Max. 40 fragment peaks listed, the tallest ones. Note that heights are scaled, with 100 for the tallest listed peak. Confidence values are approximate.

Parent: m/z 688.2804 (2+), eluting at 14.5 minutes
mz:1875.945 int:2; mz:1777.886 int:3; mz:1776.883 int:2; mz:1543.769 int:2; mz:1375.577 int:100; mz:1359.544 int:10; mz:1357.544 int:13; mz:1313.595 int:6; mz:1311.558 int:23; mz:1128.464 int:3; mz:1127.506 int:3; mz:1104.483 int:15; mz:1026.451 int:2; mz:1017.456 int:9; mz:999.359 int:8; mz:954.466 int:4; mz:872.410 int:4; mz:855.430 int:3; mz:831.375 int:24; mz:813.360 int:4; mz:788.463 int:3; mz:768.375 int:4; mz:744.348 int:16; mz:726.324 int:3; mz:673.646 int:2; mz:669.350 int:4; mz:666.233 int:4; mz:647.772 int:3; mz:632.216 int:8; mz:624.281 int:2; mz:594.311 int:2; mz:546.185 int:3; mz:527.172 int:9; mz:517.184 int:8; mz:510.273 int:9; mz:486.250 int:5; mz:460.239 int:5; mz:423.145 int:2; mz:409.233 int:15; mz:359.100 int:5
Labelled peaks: 409.233: y(3), 510.273: y(4), 744.348: y(6), 831.375: y(7), 1017.456: y(8), 1104.483: y(9), 359.100: b(3), 632.216: b(5), 726.324: y(6)-H2O, 813.360: y(7)-H2O, 527.172: b(4)-H2O
Best candidate: C[+39.9949]QSWSSM[+15.9949]TPHR
Assignment confidence: fair, 75%
Not ruled out: none in contention

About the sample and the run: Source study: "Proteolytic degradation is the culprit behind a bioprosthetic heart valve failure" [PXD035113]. The sample is from Homo sapiens. The protease here was trypsin. Instrument of acquisition: maXis.